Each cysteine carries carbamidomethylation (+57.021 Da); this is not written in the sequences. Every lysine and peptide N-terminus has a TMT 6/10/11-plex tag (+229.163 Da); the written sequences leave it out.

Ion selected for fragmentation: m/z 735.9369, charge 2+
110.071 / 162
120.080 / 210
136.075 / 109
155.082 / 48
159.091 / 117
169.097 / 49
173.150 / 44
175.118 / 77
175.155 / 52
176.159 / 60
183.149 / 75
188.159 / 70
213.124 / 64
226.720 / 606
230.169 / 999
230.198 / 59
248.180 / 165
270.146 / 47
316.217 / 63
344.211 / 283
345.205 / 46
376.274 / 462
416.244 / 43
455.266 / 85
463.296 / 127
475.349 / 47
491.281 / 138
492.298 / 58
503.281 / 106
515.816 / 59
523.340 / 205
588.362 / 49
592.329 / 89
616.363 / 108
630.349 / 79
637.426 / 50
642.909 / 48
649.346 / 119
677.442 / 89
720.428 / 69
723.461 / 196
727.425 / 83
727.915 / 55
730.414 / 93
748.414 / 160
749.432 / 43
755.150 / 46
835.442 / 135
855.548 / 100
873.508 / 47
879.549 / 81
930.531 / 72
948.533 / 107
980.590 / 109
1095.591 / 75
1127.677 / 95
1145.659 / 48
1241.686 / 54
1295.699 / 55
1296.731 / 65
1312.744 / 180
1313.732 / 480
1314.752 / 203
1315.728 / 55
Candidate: NFTGVSLFK, 0.99
PTMs: only the fixed ones; Elemental formula: C64[13C]8H113N13[15N]2O17; Precursor error: -3.8 ppm; Share of listed intensity explained: 48%; Cleavages seen: 8 of 8; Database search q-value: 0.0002; Order not fixed by the main ion series: none
Ions assigned: 230.169 is whole tag; 376.274 is y1+; 344.211 is b1+; 120.080 is immonium F; 523.340 is y2+; 723.461 is y4+; 748.414 is b5+; 491.281 is b2+; 835.442 is b6+; 649.346 is b4+; 980.590 is y7+; 948.533 is b7+; 1127.677 is y8+; 730.414 is b5-H2O+; 592.329 is b3+; 727.425 is prec-NH3++; 879.549 is y6+; 1095.591 is b8+; 930.531 is b7-H2O+; 720.428 is a5+; 316.217 is a1+; 727.915 is prec-NH3++ isotope

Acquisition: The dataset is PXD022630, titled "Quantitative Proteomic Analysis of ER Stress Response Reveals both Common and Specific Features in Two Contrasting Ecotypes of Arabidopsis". Biological source: Arabidopsis thaliana. Sample details: material: whole seedlings. The sample was digested using trypsin. Note that the data were acquired on Q Exactive with HCD fragmentation.